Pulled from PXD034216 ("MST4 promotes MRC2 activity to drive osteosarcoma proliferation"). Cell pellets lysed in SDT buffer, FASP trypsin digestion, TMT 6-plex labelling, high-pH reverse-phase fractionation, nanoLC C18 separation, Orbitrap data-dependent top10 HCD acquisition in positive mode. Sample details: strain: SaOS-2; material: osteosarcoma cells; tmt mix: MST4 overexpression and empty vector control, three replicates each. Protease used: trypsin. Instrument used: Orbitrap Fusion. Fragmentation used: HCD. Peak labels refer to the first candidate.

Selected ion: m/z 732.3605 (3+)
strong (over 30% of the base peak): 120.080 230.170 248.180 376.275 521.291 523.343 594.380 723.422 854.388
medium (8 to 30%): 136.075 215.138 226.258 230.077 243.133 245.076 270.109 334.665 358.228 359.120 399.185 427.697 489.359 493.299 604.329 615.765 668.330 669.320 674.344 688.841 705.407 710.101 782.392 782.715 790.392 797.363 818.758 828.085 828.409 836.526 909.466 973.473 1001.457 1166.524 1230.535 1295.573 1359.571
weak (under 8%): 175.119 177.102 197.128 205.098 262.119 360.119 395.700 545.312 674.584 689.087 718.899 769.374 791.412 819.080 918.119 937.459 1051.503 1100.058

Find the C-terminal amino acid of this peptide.
Lysine [K].

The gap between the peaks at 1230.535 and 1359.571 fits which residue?
A residue mass of 129.043, that of glutamate (E), matches the observed gap of 129.036.

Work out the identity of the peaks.
376.275 → y1 +K[TMT6plex]
523.343 → y2 +F
594.380 → y3 +A
723.422 → y4 +E
358.228 → b1 +[TMT6plex]-Q
521.291 → b2 +Y
668.330 → b3 +M[Oxidation]
797.363 → b4 +E
854.388 → b5 +G
1001.457 → b6 +F
1230.535 → b8 +ND
1359.571 → b9 +E
705.407 → y4-H2O
604.329 → b3-CH4SO
790.392 → b5-CH4SO
937.459 → b6-CH4SO
1051.503 → b7-CH4SO
1166.524 → b8-CH4SO
1295.573 → b9-CH4SO
493.299 → a2
769.374 → a4
177.102 → internal-GF-CO
205.098 → internal-GF
215.138 → internal-EL-CO
230.077 → internal-ND
243.133 → internal-EL
245.076 → internal-DE
262.119 → internal-FN
359.120 → internal-NDE
120.080 → imm F
136.075 → imm Y
230.170 → whole tag

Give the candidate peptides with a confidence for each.
[TMT6plex]-QYM[Oxidation]EGFNDELEAFK[TMT6plex] (0.99)

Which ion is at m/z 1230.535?
It is b8 at m/z 1230.535: the first 8 residues (QYMEGFND), charge 1+.

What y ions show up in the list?
y1, y2, y3 and y4.